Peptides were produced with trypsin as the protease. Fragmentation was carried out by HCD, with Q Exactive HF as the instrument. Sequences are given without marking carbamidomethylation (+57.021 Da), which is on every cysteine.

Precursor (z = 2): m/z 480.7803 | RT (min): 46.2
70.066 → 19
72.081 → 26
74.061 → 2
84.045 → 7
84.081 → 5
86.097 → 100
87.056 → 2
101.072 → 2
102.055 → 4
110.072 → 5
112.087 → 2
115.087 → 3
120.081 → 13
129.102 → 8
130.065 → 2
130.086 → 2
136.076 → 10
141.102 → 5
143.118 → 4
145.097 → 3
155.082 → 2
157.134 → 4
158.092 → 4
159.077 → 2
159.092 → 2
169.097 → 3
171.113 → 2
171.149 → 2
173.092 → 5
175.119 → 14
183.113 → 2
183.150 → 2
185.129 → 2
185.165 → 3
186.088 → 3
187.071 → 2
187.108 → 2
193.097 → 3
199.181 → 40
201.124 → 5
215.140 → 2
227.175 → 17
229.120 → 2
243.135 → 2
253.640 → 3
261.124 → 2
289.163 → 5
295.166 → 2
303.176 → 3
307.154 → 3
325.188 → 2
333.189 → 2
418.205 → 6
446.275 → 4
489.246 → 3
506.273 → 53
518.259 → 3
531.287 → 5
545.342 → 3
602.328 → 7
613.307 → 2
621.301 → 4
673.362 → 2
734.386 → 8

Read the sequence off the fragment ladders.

The neutral mass is 959.546 Da for the 2+ precursor at m/z 480.7803.

We read the y series from the C-terminus, starting from water plus a proton (19.018):
y1 175.119: +156.101 = R
y(n) 506.273: +331.154 = a stretch that the mass alone does not identify
y(n) 621.301: +115.028 = D
y(n) 734.386: +113.085 = L/I
The last y ion falls 226.17 short of MH+, which corresponds to maybe L/I + L/I

Combined: [gap 226.17]LD[gap 331.154]R. These steps give only the mass of each gap. Leu and Ile weigh the same, so both are written L.

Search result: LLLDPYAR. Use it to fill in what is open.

LL accounts for the 226.17 gap (calc. 226.168).
PYA accounts for the 331.154 gap (calc. 331.153).
Total: 959.544 Da calculated, 959.546 Da from the precursor.

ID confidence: 95%
Fragment ions:
- imm. P, 70.066
- imm. L/I, 86.097
- imm. R-NH3, 112.087
- imm. Y, 136.076
- y1-NH3, 158.092
- y1, 175.119
- a2, 199.181
- int(LD-CO), 201.124
- b2, 227.175
- int(LD), 229.120
- y4++, 253.640
- int(PY), 261.124
- y4-NH3, 489.246
- y4, 506.273
- y5, 621.301
- y6, 734.386